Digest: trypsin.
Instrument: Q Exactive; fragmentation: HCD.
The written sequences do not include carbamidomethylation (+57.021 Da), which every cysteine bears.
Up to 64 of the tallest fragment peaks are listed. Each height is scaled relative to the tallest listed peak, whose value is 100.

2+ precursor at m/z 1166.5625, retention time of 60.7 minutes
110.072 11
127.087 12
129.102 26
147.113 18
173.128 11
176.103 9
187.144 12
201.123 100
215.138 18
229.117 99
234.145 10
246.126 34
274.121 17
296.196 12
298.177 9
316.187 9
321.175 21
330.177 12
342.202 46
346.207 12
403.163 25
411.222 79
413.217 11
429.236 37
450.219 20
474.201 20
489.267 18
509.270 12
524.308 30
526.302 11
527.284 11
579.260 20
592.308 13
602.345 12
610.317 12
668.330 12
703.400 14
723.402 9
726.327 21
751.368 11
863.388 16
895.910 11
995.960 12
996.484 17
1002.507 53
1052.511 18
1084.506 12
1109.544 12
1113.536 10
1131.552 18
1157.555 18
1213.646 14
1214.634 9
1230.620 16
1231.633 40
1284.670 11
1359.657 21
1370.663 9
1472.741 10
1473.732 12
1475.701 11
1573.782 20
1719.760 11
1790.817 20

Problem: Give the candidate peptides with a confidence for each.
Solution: DIISIAEDEDLRVHFEESSK, highly likely, 90%

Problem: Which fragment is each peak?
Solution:
  110.072 imm(H)
  129.102 y1-18
  147.113 y1
  201.123 a2
  229.117 b2
  234.145 y2
  321.175 y3
  342.202 b3
  411.222 b4-18
  429.236 b4
  450.219 y4
  524.308 b5-18
  579.260 y5
  726.327 y6
  863.388 y7
  895.910 y15^2
  995.960 y17^2
  1052.511 y18^2
  1084.506 b19-18^2
  1157.555 precursor-18^2
  1231.633 y10
  1370.663 b12
  1475.701 y12
  1719.760 y14
  1790.817 y15

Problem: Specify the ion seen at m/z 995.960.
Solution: The peak at m/z 995.960 comes from y17^2, that is, the last 17 residues (SIAEDEDLRVHFEESSK), charge 2+.

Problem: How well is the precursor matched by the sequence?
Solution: Calculation gives m/z 1166.5688, hence an error of -5.4 ppm.

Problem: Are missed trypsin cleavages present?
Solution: 1 left uncut: after R12.

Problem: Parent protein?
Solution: X-ray repair cross-complementing protein 6 (XRCC6, P12956), residues 219 to 238.